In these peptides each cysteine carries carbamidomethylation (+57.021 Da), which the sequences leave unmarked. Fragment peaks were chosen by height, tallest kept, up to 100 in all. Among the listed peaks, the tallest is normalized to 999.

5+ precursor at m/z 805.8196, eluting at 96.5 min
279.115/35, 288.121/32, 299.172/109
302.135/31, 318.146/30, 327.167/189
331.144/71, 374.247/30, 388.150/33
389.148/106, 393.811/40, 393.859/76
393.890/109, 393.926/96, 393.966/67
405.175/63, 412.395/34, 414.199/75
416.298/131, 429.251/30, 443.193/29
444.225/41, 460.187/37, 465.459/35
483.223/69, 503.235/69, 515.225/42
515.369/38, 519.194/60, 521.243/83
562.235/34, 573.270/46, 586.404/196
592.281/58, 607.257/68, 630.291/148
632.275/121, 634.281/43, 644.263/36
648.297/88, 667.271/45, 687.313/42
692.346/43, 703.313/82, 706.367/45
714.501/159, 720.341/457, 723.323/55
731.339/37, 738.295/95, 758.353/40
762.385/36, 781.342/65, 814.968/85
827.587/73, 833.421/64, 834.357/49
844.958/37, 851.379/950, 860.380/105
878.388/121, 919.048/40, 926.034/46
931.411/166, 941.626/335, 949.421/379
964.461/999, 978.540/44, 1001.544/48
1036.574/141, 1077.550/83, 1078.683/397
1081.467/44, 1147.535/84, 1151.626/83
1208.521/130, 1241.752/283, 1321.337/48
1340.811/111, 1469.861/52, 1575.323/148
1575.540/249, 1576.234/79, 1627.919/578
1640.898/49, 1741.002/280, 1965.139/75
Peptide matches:
#1 LAMQEFMILPTGASSFTEAMQIGTEVYHNLKAVIKR (99%)
Modifications: none
Molecular formula: C180H290N46O52S3
Mass error: -0.2 ppm
Matched intensity: 61%
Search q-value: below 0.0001
Precursor neutral mass: 4024.062 Da
Matched peaks: 416.298 -> y_3, 515.369 -> y_4, 586.404 -> y_5, 714.501 -> y_6, 827.587 -> y_7, 941.626 -> y_8, 1078.683 -> y_9, 1241.752 -> y_10, 1340.811 -> y_11, 1469.861 -> y_12, 1627.919 -> y_14, 1741.002 -> y_15, 1151.626 -> y_31+++, 444.225 -> b_4, 573.270 -> b_5, 720.341 -> b_6, 851.379 -> b_7, 964.461 -> b_8, 1077.550 -> b_9, 926.034 -> y_16-H2O++, 703.313 -> b_6-NH3, 834.357 -> b_7-NH3, 692.346 -> a_6, 279.115 -> int FM, 288.121 -> int GTE, 299.172 -> int QIG, 302.135 -> int TEA, 327.167 -> int PTGA, 331.144 -> int AMQ, 389.148 -> int MQE, 405.175 -> int QEF, 414.199 -> int PTGAS, 460.187 -> int AMQE, 521.243 -> int EFMI

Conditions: Sampled organism(s): Schistosoma mansoni. The study maps the proteins of the esophagus and gut of adult Schistosoma mansoni to find vaccine candidates targeted by protective immunity. Dissected esophageal fragments and male heads were compared by shotgun proteomics with the posterior third of the male body, used as a reference proteome for relative quantification. Recorded for this sample: material: esophageal fragment; time: adult, 45 days after mouse infection. Digestion protease: trypsin.